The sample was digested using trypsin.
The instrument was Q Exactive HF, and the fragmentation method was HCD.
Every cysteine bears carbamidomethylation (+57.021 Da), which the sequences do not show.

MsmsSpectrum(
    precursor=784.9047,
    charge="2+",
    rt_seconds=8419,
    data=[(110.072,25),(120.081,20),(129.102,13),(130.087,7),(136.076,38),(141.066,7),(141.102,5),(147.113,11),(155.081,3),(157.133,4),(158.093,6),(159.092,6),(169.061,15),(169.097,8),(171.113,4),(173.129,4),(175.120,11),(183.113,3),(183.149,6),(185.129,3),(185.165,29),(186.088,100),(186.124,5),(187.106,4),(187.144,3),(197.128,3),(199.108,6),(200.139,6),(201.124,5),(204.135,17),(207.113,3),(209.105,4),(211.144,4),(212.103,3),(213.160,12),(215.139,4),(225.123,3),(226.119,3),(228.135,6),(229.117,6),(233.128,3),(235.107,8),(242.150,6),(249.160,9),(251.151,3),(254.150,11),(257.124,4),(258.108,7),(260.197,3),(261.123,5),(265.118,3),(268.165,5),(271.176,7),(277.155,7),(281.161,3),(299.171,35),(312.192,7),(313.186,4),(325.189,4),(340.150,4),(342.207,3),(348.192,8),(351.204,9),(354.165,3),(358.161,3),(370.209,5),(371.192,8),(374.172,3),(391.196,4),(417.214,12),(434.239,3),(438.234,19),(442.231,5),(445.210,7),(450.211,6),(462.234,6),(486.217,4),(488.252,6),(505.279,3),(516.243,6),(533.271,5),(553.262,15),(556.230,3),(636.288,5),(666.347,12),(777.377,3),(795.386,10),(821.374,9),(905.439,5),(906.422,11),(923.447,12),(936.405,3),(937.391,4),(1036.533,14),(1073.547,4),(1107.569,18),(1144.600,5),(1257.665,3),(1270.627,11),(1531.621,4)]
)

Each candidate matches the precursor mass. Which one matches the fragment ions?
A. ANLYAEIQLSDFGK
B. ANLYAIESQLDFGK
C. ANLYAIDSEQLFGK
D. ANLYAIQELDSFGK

D; ANLYAIQELDSFGK. Series b and y, matched ions: 12 for A, 11 for B, 11 for C and 15 for D.

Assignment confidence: 99%
Fragment annotation: y1 147.113 | y2 204.135 | y3 351.204 | y4 438.234 | y5 553.262 | y6 666.347 | y7 795.386 | y8 923.447 | y9 1036.533 | y10 1107.569 | y11 1270.627 | b2 186.088 | b3 299.171 | b4 462.234 | b5 533.271 | y1-H2O 129.102 | y1-NH3 130.087 | y2-H2O 186.124 | y2-NH3 187.106 | y7-H2O 777.377 | y8-H2O 905.439 | y8-NH3 906.422 | b2-NH3 169.061 | b3-H2O 281.161 | b4-NH3 445.210 | b5-NH3 516.243 | a2 158.093 | a3 271.176 | a4 434.239 | a5 505.279 | internal AI-CO 157.133 | internal AI 185.129 | internal NL-CO 200.139 | internal LD-CO 201.124 | internal YA-CO 207.113 | internal NL 228.135 | internal LD 229.117 | internal YA 235.107 | internal IQ 242.150 | internal LY-CO 249.160 | internal QE 258.108 | internal LY 277.155 | internal AIQ 313.186 | internal ELD-H2O 340.150 | internal LYA 348.192 | internal ELD 358.161 | internal IQE 371.192 | internal NLY 391.196 | internal AIQE 442.231 | internal QELD 486.217 | immonium F 120.081 | immonium Y 136.076